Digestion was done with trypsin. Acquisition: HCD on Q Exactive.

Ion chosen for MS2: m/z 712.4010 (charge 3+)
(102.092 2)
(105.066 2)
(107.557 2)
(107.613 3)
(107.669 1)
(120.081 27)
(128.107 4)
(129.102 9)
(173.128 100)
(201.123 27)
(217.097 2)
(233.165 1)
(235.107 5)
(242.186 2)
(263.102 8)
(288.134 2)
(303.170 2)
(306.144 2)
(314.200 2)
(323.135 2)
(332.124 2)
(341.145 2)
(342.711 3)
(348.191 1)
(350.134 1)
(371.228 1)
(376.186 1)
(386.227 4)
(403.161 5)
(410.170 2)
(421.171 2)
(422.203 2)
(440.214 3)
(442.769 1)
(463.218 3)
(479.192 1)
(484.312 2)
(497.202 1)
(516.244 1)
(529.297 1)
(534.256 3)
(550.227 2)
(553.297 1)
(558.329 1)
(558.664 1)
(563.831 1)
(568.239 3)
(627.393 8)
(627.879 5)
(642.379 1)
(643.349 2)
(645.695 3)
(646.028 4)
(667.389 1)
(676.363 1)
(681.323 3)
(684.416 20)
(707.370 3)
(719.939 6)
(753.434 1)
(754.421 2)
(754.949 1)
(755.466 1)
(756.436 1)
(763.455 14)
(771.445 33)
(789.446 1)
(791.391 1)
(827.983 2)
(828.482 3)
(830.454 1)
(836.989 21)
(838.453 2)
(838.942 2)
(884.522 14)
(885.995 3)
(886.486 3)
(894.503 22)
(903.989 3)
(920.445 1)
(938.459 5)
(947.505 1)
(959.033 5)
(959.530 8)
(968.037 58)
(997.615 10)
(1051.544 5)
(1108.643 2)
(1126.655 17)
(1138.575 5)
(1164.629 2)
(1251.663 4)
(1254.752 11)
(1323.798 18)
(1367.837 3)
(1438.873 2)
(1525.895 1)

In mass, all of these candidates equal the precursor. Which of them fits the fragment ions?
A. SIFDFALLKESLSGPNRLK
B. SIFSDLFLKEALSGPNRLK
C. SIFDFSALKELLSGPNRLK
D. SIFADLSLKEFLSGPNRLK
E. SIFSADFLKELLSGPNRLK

SIFDFSALKELLSGPNRLK (C). Matched b and y ions per candidate: 19 for A, 13 for B, 26 for C, 14 for D and 20 for E.

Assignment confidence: secure
Peaks accounted for:
- imm F, 120.081
- y1-H2O, 129.102
- a2, 173.128
- b2, 201.123
- internal FS-H2O, 217.097
- internal FS, 235.107
- y2-H2O, 242.186
- internal FD, 263.102
- internal FSA-H2O, 288.134
- internal FSA, 306.144
- y5(2+), 314.200
- internal DFS-H2O, 332.124
- y6(2+), 342.711
- b3, 348.191
- internal DFS, 350.134
- internal LKE, 371.228
- internal IFD, 376.186
- y7(2+), 386.227
- internal FDF, 410.170
- internal DFSA, 421.171
- y8(2+), 442.769
- b4, 463.218
- internal LKEL, 484.312
- internal FDFS, 497.202
- y10(2+), 563.831
- y5, 627.393
- y11(2+), 627.879
- y17(3+), 645.695
- y17(3+) iso1, 646.028
- y6-NH3, 667.389
- y6, 684.416
- y13(2+), 719.939
- y7-H2O, 753.434
- y7-NH3, 754.421
- y14-NH3(2+), 754.949
- y14(2+), 763.455
- y7, 771.445
- y15-H2O(2+), 827.983
- y15-NH3(2+), 828.482
- y15(2+), 836.989
- y8, 884.522
- y16-NH3(2+), 885.995
- y16(2+), 894.503
- y17-H2O(2+), 959.033
- y17-NH3(2+), 959.530
- y17(2+), 968.037
- y9, 997.615
- y10-H2O, 1108.643
- y10, 1126.655
- b10, 1138.575
- b11, 1251.663
- y11, 1254.752
- y12, 1367.837
- y13, 1438.873
- y14, 1525.895